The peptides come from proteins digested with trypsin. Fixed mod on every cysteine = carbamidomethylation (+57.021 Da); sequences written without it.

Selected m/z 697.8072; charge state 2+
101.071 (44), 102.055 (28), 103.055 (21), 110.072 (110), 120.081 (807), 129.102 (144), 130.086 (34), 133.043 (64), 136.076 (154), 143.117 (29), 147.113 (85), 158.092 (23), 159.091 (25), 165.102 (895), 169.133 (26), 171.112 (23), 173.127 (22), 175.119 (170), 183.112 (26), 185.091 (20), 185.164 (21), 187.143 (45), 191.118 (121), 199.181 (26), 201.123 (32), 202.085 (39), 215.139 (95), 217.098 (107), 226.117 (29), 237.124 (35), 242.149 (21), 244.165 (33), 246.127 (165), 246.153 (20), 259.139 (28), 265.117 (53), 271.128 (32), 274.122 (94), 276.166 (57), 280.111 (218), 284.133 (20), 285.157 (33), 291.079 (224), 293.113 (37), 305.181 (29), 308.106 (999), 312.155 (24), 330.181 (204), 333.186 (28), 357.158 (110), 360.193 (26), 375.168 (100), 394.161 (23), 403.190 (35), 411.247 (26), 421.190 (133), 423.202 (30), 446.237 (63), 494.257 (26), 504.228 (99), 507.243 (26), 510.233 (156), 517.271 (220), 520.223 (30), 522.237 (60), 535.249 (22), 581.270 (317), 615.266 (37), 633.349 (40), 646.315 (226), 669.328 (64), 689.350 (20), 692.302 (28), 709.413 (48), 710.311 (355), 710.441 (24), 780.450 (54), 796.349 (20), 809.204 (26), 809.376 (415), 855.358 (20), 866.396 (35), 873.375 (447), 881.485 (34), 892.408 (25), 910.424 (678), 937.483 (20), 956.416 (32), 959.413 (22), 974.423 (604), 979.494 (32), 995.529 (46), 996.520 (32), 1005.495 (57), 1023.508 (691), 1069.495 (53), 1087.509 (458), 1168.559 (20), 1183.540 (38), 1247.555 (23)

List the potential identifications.
FCLTYEASM[Oxidation]TR
Certainty: almost certain
Close rivals: nothing close

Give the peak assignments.
102.055  imm. E
120.081  imm. F
133.043  imm. C(cam)
136.076  imm. Y
158.092  y1-NH3+
175.119  y1+
187.143  internal LT-CO
215.139  internal LT
237.124  internal TY-CO
246.127  internal CL-CO
259.139  y2-NH3+
265.117  internal TY
274.122  internal CL
276.166  y2+
280.111  a2+
293.113  internal YE
308.106  b2+
357.158  internal CLT-H2O
375.168  internal CLT
394.161  internal TYE
421.190  b3+
423.202  y3+
446.237  y4-CH4SO+
504.228  b4-H2O+
507.243  internal LTYE
510.233  y4+
517.271  y5-CH4SO+
522.237  b4+
535.249  y9-H2O++
581.270  y5+
615.266  y10-H2O++
646.315  y6-CH4SO+
692.302  y6-H2O+
710.311  y6+
809.376  y7-CH4SO+
855.358  y7-H2O+
873.375  y7+
910.424  y8-CH4SO+
956.416  y8-H2O+
974.423  y8+
1023.508  y9-CH4SO+
1069.495  y9-H2O+
1087.509  y9+
1183.540  y10-CH4SO+

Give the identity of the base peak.
m/z 308.106 is b2+: the first 2 residues (FC), charge 1+.

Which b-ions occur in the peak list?
b2, b3 and b4.